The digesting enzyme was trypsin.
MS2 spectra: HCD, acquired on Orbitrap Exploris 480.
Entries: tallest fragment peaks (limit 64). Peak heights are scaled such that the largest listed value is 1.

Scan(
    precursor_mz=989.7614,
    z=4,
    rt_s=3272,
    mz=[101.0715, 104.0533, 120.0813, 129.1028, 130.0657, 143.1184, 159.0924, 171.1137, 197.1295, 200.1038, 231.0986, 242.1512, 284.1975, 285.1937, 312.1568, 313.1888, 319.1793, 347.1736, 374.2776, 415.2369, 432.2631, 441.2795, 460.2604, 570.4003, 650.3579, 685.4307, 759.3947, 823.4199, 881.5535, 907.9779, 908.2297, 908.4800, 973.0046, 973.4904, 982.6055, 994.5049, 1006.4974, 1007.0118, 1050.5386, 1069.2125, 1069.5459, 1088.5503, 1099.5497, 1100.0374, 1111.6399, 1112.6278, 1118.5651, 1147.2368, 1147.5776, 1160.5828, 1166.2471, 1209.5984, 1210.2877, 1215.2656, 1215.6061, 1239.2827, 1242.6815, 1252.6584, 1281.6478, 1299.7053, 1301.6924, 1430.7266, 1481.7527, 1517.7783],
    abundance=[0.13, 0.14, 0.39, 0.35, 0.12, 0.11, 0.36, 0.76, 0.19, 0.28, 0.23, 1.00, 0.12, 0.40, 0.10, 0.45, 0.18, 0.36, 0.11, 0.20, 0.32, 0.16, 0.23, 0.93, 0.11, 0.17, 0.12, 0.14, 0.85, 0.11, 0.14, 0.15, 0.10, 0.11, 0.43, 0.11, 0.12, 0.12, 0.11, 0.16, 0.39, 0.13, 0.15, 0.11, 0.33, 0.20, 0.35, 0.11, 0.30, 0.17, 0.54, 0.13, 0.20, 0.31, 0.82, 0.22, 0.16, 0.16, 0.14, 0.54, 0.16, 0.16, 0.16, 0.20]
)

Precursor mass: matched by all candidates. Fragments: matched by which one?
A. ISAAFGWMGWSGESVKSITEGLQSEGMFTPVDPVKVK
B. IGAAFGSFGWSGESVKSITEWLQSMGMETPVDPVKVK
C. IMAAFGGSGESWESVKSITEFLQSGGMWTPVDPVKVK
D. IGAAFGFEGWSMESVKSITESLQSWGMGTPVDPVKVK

B. b and y ions matched to peaks: 7 for A, 27 for B, 9 for C and 14 for D.

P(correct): 90%
Explained peaks:
101.07 imm Q
104.05 imm M
120.08 imm F
129.10 y1-H2O
143.12 a2
159.09 imm W
171.11 b2
197.13 internal PV
200.10 internal GAA
231.10 internal TE
242.15 b3
285.19 a4
312.16 internal PVD
313.19 b4
347.17 internal GAAF
374.28 y3
432.26 a5
441.28 y8 2+
460.26 b5
570.40 y5
650.36 y12 2+
685.43 y6
759.39 y14 2+
823.42 y15 2+
881.55 y8
973.00 y17 2+
982.61 y9
1006.50 b20 2+
1069.21 y29 3+
1069.55 y29 3+ 13C
1099.55 b21 2+
1111.64 y10
1147.24 y31 3+
1147.58 b22-NH3 2+
1166.25 y32 3+
1215.27 y33 3+
1215.61 y33 3+ 13C
1242.68 y11
1281.65 y36 3+
1299.71 y12
1301.69 y23 2+
1481.75 y27 2+
1517.78 y14